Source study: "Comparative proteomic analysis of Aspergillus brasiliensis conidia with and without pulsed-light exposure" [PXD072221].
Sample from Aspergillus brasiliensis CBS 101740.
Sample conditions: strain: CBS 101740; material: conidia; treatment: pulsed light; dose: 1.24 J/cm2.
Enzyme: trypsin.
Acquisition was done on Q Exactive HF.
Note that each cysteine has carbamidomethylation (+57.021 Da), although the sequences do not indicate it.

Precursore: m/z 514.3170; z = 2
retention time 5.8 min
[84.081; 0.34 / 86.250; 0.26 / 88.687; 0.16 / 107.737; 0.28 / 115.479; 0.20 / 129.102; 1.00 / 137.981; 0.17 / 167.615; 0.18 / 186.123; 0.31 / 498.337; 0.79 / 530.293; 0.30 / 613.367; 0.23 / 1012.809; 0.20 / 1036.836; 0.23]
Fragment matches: [(498.337, "y(4)"), (613.367, "y(5) +D"), (530.293, "b(5)"), (84.081, "K-NH3 immonium")]
Ranked matches:
#1 TGKKDPILR: probable
Modified residues: none
Elemental formula: C45H82N14O13
Matched intensity: 36%
Bond coverage: 2 of 8
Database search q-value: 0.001
Observed mass: 1026.619 Da
Order not fixed by the main ion series: T1-K4, P6-R9